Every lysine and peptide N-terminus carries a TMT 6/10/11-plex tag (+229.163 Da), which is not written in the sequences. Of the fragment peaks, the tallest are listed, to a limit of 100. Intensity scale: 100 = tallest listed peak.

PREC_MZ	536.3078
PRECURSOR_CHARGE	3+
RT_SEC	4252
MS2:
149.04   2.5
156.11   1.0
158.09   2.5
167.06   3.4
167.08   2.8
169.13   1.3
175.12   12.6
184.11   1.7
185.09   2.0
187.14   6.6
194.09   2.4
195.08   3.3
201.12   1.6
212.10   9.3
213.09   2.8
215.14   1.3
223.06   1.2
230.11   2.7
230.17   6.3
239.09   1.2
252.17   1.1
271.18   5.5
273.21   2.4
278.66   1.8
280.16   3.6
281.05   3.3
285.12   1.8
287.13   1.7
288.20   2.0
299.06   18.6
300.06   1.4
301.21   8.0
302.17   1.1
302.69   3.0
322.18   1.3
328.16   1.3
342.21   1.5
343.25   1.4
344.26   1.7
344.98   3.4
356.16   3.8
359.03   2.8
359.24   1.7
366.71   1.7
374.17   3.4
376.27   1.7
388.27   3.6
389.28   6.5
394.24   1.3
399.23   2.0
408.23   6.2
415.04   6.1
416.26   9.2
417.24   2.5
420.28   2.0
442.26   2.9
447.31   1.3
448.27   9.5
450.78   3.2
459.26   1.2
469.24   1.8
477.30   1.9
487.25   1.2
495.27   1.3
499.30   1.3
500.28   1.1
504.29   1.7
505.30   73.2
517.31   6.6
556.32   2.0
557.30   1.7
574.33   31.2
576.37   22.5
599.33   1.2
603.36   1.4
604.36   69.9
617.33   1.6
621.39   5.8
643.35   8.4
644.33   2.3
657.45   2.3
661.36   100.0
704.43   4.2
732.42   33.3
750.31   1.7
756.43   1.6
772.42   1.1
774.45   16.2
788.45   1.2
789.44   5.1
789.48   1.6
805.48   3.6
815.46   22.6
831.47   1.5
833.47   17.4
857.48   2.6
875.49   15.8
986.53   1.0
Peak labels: 175.12 y1 +R | 288.20 y2 +L | 359.24 y3 +A | 416.26 y4 +G | 517.31 y5 +T | 574.33 y6 +G | 661.36 y7 +S | 774.45 y8 +I | 875.49 y9 +T | 301.21 b1 +A | 448.27 b2 +F | 505.30 b3 +G | 604.36 b4 +V | 732.42 b5 +Q | 833.47 b6 +T | 158.09 y1-NH3 | 271.18 y2-NH3 | 342.21 y3-NH3 | 399.23 y4-NH3 | 499.30 y5-H2O | 500.28 y5-NH3 | 556.32 y6-H2O | 557.30 y6-NH3 | 278.66 y6-H2O++ | 643.35 y7-H2O | 644.33 y7-NH3 | 322.18 y7-H2O++ | 756.43 y8-H2O | 857.48 y9-H2O | 986.53 y10-NH3 | 815.46 b6-H2O | 273.21 a1 | 420.28 a2 | 477.30 a3 | 576.37 a4 | 704.43 a5 | 805.48 a6 | 187.14 internal-TI-CO | 201.12 internal-IS | 212.10 internal-QT-H2O | 215.14 internal-TI | 230.11 internal-QT | 287.13 internal-GTGA | 302.17 internal-TIS | 442.26 internal-VQTI | 230.17 whole tag
Likeliest peptide: AFGVQTISGTGALR
Estimated probability: 0.99
Chemical formula: C68[13C]4H120N19[15N]O21 | Calculated monoisotopic mass: 1605.9041 Da | Share of listed intensity explained: 79% | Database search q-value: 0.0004

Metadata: Source species: Drosophila melanogaster. Recorded for this sample: run type: fraction series; strain: w1118; material: thorax (skeletal muscle), male; mixed conditions: age 1 week and 8 weeks; fraction: 5. Cleaved with trypsin. How were the spectra acquired? On Orbitrap Fusion, using HCD.